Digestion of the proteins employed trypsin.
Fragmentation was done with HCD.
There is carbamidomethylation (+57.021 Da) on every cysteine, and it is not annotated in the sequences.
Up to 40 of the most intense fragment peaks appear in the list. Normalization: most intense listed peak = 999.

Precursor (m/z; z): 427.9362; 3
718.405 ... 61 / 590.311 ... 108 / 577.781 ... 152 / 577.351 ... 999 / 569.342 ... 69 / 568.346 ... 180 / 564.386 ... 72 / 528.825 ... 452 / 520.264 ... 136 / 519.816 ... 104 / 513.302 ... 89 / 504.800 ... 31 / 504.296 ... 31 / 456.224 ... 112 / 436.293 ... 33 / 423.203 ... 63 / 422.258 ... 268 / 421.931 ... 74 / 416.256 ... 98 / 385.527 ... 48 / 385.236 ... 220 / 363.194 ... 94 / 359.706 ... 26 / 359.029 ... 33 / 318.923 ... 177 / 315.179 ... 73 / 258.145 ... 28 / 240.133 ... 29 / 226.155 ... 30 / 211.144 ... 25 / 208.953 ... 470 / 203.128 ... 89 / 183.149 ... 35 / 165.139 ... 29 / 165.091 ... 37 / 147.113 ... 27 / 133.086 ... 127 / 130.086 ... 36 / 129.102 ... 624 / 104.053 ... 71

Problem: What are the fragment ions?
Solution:
147.113 → y1
590.311 → y5
718.405 → y6
359.706 → y6(2+)
528.825 → y9(2+)
577.351 → y10(2+)
385.236 → y10(3+)
226.155 → b2
436.293 → b4
564.386 → b5
568.346 → b10(2+)
129.102 → y1-H2O
130.086 → y1-NH3
258.145 → y2-H2O
519.816 → y9-H2O(2+)
421.931 → precursor-H2O(3+)
422.258 → precursor-NH3(3+)
183.149 → internal PL-CO
211.144 → internal PL

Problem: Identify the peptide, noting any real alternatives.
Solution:
#1 KPPLKKGEKEK (99%)